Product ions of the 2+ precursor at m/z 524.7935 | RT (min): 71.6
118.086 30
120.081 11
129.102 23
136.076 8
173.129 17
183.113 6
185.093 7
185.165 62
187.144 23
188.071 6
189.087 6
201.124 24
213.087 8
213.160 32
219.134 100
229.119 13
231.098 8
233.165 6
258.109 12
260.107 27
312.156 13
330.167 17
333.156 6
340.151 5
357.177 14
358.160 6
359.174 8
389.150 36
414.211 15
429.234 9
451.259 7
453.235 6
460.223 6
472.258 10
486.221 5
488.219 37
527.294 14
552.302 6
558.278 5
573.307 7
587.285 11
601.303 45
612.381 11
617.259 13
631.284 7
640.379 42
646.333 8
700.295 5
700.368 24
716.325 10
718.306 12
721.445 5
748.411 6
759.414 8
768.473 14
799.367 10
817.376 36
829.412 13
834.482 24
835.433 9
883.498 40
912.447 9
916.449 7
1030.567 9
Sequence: RAADLIKDF
How sure: 0.90
Mods: none; Elemental formula: C47H77N13O14; Cleavages seen: 5 of 8; Protein's organism: Homo sapiens
Peak identities: 120.081 [Imm-F], 414.211 [b4], 527.294 [b5], 612.381 [a6], 640.379 [b6], 768.473 [b7], 883.498 [b8]

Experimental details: organism=Homo sapiens. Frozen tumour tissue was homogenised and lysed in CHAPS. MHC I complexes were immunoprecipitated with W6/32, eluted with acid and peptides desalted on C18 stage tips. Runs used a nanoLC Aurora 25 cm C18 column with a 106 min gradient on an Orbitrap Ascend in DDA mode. Sample conditions: material: primary tumor tissue (colon); clinical group: colorectal adenocarcinoma; extract: HLA class I peptides (W6/32 immunoprecipitation). The peptides were analyzed without enzymatic digestion. The instrument in this experiment was Orbitrap Ascend.